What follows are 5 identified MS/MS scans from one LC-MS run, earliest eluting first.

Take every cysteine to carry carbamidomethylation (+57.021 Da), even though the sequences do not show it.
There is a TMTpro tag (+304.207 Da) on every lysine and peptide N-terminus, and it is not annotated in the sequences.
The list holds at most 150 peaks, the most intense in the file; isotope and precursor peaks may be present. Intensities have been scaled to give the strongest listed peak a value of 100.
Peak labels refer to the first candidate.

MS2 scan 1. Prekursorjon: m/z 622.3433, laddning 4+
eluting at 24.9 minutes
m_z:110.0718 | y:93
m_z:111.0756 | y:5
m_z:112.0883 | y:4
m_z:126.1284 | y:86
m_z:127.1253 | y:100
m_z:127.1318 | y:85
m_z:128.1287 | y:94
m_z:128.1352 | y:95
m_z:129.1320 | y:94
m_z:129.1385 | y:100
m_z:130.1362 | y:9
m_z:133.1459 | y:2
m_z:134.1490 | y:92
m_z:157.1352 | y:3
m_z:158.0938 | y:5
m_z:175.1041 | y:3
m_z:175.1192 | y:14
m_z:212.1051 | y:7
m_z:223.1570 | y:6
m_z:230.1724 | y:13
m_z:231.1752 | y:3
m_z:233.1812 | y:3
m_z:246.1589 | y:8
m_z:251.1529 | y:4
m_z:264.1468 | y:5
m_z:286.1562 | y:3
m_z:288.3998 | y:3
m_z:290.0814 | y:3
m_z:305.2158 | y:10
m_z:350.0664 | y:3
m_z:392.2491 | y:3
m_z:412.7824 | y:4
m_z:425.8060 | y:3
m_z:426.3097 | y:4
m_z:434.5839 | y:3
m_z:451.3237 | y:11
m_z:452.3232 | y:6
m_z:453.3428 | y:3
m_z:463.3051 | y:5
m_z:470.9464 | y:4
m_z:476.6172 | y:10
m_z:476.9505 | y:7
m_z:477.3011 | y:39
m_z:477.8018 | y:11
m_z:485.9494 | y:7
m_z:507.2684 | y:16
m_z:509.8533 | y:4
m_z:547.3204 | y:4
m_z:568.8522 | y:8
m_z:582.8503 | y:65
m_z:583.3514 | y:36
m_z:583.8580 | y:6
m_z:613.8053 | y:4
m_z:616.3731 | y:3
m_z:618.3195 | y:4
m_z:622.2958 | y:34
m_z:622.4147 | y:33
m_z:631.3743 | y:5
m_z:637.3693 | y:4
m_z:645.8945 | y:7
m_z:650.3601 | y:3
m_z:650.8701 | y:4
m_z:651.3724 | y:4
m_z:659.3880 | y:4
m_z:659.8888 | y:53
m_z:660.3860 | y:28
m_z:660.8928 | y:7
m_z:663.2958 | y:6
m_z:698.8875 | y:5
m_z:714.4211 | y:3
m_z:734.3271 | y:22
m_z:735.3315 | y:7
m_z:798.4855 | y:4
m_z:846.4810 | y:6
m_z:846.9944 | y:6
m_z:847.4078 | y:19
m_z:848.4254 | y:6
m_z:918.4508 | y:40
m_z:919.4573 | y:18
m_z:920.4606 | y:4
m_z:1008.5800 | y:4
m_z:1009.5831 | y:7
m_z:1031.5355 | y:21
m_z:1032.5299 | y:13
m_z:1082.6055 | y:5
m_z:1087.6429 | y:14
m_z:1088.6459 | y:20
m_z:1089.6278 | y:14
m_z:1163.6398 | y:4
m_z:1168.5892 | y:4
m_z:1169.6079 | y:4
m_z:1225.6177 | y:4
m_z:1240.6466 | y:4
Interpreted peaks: 175.1192 y1 +R | 246.1589 y2 +A | 663.2958 y5 +QCE | 734.3271 y6 +A | 847.4078 y7 +I | 918.4508 y8 +A | 1031.5355 y9 +L | 1168.5892 y10 +H | 1225.6177 y11 +G | 392.2491 b1 +S | 412.7824 b2^2 +K | 477.3011 b3^2 +E | 582.8503 b5^2 +PN | 631.3743 b6^2 +P | 659.8888 b7^2 +G | 485.9494 b8^3 +H | 547.3204 b10^3 +LA | 651.3724 b13^3 +IAQ | 158.0938 y1-17 | 507.2684 y9-18^2 | 650.8701 b7-18^2 | 212.1051 int(PN) | 223.1570 int(HL-28) | 251.1529 int(HL) | 290.0814 int(CE) | 110.0718 imm H | 112.0883 imm R-17 | 305.2158 tag ion | 126.1284 reporter ion | 127.1253 reporter ion | 127.1318 reporter ion | 128.1287 reporter ion | 128.1352 reporter ion | 129.1320 reporter ion | 129.1385 reporter ion | 130.1362 reporter ion | 133.1459 reporter ion | 134.1490 reporter ion | 111.0756 imm H iso1 | 477.8018 b3^2 iso1 | 583.3514 b5^2 iso1 | 583.8580 b5^2 iso2 | 660.3860 b7^2 iso1 | 660.8928 b7^2 iso2 | 735.3315 y6 iso1 | 919.4573 y8 iso1 | 920.4606 y8 iso2 | 1032.5299 y9 iso1
Top hit: SKEPNPGHLAIAQCEAR
How sure: very strong
Formula: C94[13C]14H178N28[15N]4O32S | Error: +3.4 ppm | Protein: NAD-dependent protein deacylase sirtuin-5, mitochondrial (Sirt5, Q8K2C6) | Taxon: Mus musculus | Neutral mass: 2485.344 Da

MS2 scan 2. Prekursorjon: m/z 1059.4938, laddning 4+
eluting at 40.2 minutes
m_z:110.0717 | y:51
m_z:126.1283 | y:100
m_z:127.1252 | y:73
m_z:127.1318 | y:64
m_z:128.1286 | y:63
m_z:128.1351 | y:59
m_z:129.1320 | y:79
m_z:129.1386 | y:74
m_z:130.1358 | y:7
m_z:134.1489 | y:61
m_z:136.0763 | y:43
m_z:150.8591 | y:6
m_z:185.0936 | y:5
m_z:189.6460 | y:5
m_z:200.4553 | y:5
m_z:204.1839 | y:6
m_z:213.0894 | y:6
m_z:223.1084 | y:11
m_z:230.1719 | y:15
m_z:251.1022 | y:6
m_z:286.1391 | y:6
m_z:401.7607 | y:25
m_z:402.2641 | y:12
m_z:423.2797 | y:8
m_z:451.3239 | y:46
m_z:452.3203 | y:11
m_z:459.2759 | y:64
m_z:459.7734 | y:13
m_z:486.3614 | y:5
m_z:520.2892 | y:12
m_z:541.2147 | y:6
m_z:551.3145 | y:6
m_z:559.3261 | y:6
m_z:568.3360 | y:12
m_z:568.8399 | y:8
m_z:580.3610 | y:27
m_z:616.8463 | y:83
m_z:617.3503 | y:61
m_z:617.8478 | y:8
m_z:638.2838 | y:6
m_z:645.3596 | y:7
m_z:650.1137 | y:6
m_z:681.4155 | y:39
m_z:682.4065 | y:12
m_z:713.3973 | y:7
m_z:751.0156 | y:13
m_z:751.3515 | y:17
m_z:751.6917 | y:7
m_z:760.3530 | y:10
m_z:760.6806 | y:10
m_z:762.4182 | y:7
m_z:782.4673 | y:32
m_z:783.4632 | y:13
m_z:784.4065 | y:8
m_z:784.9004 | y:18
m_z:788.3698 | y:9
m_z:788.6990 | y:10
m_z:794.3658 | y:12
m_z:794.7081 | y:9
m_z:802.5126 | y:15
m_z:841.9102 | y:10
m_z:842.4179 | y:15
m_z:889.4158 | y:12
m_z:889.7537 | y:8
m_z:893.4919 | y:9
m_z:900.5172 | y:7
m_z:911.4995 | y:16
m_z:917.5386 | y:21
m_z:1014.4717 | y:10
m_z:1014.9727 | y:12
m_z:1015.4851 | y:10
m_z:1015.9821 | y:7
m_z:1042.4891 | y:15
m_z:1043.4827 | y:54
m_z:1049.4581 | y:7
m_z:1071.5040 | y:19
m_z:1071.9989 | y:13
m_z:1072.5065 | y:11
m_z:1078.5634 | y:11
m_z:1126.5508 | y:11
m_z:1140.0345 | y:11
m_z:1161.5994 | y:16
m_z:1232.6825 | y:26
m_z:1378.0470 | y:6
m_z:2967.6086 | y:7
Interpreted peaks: 451.3239 y1 +K | 580.3610 y2 +E | 681.4155 y3 +T | 782.4673 y4 +T | 911.4995 y5 +E | 1161.5994 y7 +SY | 802.5126 b4 | 401.7607 b4^2 | 917.5386 b5 +D | 459.2759 b5^2 | 559.3261 b7^2 +IS | 1042.4891 b16^2 | 893.4919 y5-18 | 900.5172 b5-17 | 223.1084 int(SY-28) | 251.1022 int(SY) | 286.1391 int(LGD) | 110.0717 imm H | 136.0763 imm Y | 126.1283 reporter ion | 127.1252 reporter ion | 127.1318 reporter ion | 128.1286 reporter ion | 128.1351 reporter ion | 129.1320 reporter ion | 129.1386 reporter ion | 130.1358 reporter ion | 134.1489 reporter ion | 402.2641 b4^2 iso1 | 459.7734 b5^2 iso1
Top hit: RLLDDISNGYDDTEDGGHTLGDCSYSYETTEK
How sure: strong
Formula: C166[13C]14H274N42[15N]4O69S | Error: +1.0 ppm | Protein: Microtubule-associated protein 1B (Map1b, P14873) | Taxon: Mus musculus | Neutral mass: 4233.946 Da

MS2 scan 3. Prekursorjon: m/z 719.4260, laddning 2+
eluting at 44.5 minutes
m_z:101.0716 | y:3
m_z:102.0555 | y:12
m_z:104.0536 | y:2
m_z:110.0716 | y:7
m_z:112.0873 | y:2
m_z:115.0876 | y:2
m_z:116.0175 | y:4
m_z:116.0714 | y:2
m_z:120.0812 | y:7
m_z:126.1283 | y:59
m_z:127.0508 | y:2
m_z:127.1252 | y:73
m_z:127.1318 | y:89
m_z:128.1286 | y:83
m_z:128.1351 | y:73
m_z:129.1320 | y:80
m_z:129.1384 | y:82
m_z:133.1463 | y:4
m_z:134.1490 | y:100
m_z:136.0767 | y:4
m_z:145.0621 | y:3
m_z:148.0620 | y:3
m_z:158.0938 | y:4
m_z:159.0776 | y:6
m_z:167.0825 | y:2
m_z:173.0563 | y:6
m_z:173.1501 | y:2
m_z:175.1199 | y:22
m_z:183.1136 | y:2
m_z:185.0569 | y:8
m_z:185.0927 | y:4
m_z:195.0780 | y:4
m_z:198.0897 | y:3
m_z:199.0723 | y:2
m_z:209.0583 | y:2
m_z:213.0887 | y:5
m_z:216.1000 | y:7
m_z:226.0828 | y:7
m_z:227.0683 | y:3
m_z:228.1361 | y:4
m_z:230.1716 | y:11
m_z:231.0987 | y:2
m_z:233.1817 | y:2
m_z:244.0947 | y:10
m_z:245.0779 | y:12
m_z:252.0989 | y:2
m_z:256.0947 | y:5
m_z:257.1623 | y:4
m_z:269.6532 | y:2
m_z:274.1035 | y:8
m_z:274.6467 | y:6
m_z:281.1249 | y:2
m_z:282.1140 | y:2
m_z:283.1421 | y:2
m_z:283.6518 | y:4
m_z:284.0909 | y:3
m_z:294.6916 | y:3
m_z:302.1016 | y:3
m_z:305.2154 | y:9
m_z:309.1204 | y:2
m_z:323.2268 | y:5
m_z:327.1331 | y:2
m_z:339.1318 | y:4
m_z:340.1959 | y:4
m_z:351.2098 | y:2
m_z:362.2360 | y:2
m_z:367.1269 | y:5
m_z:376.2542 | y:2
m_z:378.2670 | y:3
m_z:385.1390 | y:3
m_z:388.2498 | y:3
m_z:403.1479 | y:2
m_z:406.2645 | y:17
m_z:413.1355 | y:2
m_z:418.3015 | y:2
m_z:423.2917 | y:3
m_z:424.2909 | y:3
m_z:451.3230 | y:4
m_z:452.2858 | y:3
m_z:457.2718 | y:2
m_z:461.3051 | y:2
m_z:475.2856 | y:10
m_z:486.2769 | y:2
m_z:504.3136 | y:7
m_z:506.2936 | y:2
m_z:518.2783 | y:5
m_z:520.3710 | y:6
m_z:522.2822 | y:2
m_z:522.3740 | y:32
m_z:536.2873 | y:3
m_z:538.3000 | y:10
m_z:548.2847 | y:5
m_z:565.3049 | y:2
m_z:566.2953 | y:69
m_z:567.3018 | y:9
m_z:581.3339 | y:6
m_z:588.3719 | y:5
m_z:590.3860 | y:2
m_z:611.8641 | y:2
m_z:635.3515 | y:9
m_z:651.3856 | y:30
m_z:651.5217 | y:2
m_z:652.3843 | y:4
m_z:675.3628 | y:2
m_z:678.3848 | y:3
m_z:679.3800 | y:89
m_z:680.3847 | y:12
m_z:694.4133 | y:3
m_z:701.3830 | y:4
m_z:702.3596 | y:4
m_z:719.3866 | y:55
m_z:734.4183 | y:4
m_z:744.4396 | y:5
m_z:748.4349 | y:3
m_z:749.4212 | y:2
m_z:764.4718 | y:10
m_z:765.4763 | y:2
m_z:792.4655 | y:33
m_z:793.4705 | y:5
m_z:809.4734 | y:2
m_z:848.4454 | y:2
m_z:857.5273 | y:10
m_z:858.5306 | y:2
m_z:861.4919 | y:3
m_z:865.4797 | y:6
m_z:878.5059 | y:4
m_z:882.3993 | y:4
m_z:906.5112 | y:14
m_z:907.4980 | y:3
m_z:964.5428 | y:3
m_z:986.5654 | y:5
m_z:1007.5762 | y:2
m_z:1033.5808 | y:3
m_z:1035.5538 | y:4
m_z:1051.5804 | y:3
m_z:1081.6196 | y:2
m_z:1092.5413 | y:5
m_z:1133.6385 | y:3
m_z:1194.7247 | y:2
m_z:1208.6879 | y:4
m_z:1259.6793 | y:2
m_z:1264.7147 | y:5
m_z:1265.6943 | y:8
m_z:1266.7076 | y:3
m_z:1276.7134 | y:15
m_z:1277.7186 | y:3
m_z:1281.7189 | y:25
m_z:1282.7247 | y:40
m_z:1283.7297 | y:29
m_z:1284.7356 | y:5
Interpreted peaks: 175.1199 y1 +R | 744.4396 y8 | 857.5273 y9 +L | 986.5654 y10 +E | 452.2858 b1 +F | 581.3339 b2 +E | 694.4133 b3 +L | 865.4797 b6 +GGG | 964.5428 b7 +V | 1051.5804 b8 +S | 158.0938 y1-17 | 257.1623 y2-17 | 102.0555 imm E | 112.0873 imm R-17 | 120.0812 imm F | 305.2154 tag ion | 126.1283 reporter ion | 127.1252 reporter ion | 127.1318 reporter ion | 128.1286 reporter ion | 128.1351 reporter ion | 129.1320 reporter ion | 129.1384 reporter ion | 133.1463 reporter ion | 134.1490 reporter ion | 858.5306 y9 iso1
Top hit: FELGGGVSIVR
How sure: strong
Formula: C59[13C]7H109N15[15N]2O18 | Error: +4.3 ppm | Protein: Elongator complex protein 3 (Elp3, Q9CZX0) | Taxon: Mus musculus | Neutral mass: 1436.837 Da

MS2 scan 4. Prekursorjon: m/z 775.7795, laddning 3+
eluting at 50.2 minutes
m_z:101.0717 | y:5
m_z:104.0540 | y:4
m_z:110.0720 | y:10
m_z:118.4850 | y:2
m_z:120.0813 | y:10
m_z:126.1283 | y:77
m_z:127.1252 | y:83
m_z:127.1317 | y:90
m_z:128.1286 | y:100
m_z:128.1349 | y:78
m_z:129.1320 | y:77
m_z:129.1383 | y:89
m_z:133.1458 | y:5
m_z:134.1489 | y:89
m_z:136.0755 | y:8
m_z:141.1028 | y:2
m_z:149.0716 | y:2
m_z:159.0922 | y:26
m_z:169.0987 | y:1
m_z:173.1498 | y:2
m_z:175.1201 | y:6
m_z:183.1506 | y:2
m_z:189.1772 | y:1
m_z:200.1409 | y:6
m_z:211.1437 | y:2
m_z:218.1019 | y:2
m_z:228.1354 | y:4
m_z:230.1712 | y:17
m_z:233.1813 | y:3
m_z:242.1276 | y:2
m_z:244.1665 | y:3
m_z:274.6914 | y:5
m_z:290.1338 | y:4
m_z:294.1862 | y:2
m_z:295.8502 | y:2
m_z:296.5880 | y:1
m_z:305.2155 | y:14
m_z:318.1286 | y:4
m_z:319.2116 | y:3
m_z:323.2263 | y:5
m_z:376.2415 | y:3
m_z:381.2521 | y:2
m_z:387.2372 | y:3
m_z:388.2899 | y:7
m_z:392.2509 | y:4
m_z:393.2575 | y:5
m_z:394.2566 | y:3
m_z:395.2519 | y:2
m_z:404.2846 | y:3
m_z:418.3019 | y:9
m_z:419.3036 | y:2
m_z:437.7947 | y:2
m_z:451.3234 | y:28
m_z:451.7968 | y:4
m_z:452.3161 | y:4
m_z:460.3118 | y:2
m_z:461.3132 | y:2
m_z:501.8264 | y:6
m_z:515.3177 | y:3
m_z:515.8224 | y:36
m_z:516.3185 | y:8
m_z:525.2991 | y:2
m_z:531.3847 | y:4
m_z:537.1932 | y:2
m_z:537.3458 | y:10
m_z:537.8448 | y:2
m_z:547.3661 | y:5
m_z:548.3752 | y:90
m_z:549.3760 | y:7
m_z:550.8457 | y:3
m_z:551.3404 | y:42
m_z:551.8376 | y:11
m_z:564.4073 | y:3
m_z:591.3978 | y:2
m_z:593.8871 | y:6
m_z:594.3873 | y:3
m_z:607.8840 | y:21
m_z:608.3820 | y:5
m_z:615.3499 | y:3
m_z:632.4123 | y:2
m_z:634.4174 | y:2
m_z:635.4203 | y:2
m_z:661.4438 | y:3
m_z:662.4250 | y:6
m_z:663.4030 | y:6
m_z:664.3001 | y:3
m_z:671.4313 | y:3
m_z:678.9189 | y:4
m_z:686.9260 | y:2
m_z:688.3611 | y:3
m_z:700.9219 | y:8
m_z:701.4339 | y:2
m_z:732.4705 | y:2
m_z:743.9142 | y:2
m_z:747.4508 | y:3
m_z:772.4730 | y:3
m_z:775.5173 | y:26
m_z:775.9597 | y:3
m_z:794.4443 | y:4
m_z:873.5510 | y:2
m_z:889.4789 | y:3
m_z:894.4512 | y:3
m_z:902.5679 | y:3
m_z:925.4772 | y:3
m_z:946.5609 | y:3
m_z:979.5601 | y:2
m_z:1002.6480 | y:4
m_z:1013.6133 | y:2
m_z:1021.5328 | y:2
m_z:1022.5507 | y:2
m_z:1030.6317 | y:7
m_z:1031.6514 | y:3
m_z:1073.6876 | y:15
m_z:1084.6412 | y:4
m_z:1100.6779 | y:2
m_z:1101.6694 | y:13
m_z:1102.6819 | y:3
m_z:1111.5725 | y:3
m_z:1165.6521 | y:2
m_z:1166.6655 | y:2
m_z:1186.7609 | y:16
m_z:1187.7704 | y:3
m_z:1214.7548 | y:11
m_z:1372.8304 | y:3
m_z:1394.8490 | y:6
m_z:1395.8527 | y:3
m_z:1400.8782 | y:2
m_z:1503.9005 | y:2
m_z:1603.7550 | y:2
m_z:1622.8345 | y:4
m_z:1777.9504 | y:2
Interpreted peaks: 451.3234 y1 +K | 548.3752 y2 +P | 274.6914 y2^2 | 663.4030 y3 +D | 794.4443 y4 +M | 925.4772 y5 +M | 1111.5725 y6 +W | 395.2519 b4^2 | 902.5679 b5 +L | 451.7968 b5^2 | 1030.6317 b6 +Q | 515.8224 b6^2 | 1101.6694 b7 +A | 551.3404 b7^2 | 1214.7548 b8 +I | 607.8840 b8^2 | 700.9219 b9^2 +W | 1777.9504 b12 +MMD | 889.4789 b12^2 | 671.4313 b3-17 | 772.4730 b4-17 | 1013.6133 b6-17 | 1084.6412 b7-17 | 1002.6480 a6 | 1073.6876 a7 | 1186.7609 a8 | 200.1409 int(IN-28) | 228.1354 int(IN) | 290.1338 int(WM-28) | 318.1286 int(WM) | 101.0717 imm Q | 104.0540 imm M | 159.0922 imm W | 305.2155 tag ion | 126.1283 reporter ion | 127.1252 reporter ion | 127.1317 reporter ion | 128.1286 reporter ion | 128.1349 reporter ion | 129.1320 reporter ion | 129.1383 reporter ion | 133.1458 reporter ion | 134.1489 reporter ion | 549.3760 y2 iso1 | 551.8376 b7^2 iso1 | 608.3820 b8^2 iso1 | 1102.6819 b7 iso1 | 1187.7704 a8 iso1
Top hit: RINTLQAIWMMDPK
How sure: very strong
Formula: C92[13C]14H175N23[15N]4O26S2 | Error: +7.4 ppm | Protein: Heat shock protein 75 kDa, mitochondrial (Trap1, Q9CQN1) | Taxon: Mus musculus | Neutral mass: 2324.317 Da

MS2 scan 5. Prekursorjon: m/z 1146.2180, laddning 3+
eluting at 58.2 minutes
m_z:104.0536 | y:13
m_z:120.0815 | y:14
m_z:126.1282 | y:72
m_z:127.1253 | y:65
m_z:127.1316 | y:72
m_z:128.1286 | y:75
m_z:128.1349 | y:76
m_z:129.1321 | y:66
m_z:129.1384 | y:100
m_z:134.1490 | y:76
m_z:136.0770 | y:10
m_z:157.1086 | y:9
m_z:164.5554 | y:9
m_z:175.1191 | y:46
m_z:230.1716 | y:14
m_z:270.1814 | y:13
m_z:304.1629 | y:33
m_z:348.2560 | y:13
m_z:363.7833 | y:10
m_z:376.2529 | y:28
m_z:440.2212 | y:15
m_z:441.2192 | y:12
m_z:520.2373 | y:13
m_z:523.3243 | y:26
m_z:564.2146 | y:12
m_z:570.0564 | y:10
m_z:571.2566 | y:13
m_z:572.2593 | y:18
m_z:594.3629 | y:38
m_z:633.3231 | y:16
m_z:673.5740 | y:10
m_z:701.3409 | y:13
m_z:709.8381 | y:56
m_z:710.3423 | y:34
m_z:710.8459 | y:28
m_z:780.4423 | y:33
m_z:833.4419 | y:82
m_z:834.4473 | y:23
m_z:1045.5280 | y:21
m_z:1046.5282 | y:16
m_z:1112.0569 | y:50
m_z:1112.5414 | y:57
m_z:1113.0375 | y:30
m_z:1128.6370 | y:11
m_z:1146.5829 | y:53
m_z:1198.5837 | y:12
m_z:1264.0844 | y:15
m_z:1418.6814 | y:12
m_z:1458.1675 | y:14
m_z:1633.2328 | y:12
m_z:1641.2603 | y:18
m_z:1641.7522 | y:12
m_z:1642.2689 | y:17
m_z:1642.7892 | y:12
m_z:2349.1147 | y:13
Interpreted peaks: 175.1191 y1 +R | 304.1629 y2 +E | 520.2373 y4 +SE | 633.3231 y5 +L | 833.4419 y7 +SL | 1045.5280 y9 +PD | 1418.6814 y12 +CGR | 709.8381 y12^2 | 1112.0569 y20^2 | 376.2529 b1 +A | 523.3243 b2 +F | 594.3629 b3 +A | 780.4423 b4 +W | 157.1086 y1-18 | 701.3409 y12-17^2 | 348.2560 a1 | 270.1814 int(GVL) | 104.0536 imm M | 120.0815 imm F | 136.0770 imm Y | 126.1282 reporter ion | 127.1253 reporter ion | 127.1316 reporter ion | 128.1286 reporter ion | 128.1349 reporter ion | 129.1321 reporter ion | 129.1384 reporter ion | 134.1490 reporter ion | 710.3423 y12^2 iso1 | 710.8459 y12^2 iso2 | 834.4473 y7 iso1 | 1046.5282 y9 iso1
Top hit: AFAWMMGDGVLYGSLDCGRPDSLLSEER
How sure: strong
Formula: C143[13C]7H231N37[15N]2O47S3 | Error: +2.9 ppm | Protein: Vacuolar protein sorting-associated protein 18 homolog (Vps18, Q8R307) | Taxon: Mus musculus | Neutral mass: 3435.632 Da

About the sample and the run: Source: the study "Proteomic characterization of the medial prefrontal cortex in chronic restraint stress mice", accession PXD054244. The sample was obtained from Mus musculus. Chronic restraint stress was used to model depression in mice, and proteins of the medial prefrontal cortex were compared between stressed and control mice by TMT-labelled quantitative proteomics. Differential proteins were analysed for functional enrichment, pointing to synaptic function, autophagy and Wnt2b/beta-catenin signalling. The sample: material: medial prefrontal cortex. Peptides were produced with trypsin as the protease. Acquired on Orbitrap Fusion Lumos.